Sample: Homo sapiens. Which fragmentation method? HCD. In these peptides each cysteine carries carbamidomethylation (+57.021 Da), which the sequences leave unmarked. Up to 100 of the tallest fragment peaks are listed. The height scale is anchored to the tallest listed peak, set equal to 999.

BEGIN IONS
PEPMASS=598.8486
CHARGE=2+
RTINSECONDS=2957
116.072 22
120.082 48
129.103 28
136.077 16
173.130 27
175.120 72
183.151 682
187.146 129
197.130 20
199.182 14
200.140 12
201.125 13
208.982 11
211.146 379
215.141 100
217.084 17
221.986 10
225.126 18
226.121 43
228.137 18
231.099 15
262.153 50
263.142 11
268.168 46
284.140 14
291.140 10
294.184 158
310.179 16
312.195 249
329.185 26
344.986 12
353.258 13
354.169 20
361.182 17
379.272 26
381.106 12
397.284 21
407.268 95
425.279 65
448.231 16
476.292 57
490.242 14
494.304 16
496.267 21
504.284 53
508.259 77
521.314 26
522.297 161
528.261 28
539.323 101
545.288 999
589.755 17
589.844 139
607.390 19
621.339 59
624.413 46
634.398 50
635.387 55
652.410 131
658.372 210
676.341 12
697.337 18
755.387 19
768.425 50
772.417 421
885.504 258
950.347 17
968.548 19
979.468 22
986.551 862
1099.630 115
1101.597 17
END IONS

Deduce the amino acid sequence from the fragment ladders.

The precursor sits at m/z 598.8486 with charge 2+, so the neutral mass is 1195.683 Da.

For the y series, read from the C-terminus and start from water plus a proton (19.018):
y1 175.120: +156.102 = R
y2 262.153: +87.033 = S
y3 448.231: +186.078 = W
y4 545.288: +97.057 = P
y5 658.372: +113.084 = L/I
y6 772.417: +114.045 = N
y7 885.504: +113.087 = L/I
y8 986.551: +101.047 = T
y9 1099.630: +113.079 = L/I
Between the last y ion and the whole peptide (MH+): 97.06 = P

For the b series, read from the N-terminus and start from a proton (1.007):
b2 211.146: +210.139 = a gap that may be L/I + P (this step gives no order)
b3 312.195: +101.049 = T
b4 425.279: +113.084 = L/I
b5 539.323: +114.044 = N
b6 652.410: +113.087 = L/I

For the matched peptide, PLTLNIPWSR, the calculated mass is 1195.671 Da. Caveat: nothing in these steps tells L from I.

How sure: confident
Interpreted peaks: 175.12 is y1 | 262.15 is y2 | 448.23 is y3 | 545.29 is y4 | 658.37 is y5 | 772.42 is y6 | 885.50 is y7 | 986.55 is y8 | 1099.63 is y9 | 211.15 is b2 | 312.20 is b3 | 425.28 is b4 | 539.32 is b5 | 652.41 is b6 | 528.26 is y4-NH3 | 755.39 is y6-NH3 | 968.55 is y8-H2O | 294.18 is b3-H2O | 407.27 is b4-H2O | 521.31 is b5-H2O | 522.30 is b5-NH3 | 634.40 is b6-H2O | 635.39 is b6-NH3 | 183.15 is a2 | 397.28 is a4 | 624.41 is a6 | 589.84 is parent-H2O++ | 187.15 is internal LT-CO | 197.13 is internal LT-H2O | 200.14 is internal LN-CO | 215.14 is internal LT | 228.14 is internal LN | 284.14 is internal PW | 329.19 is internal TLN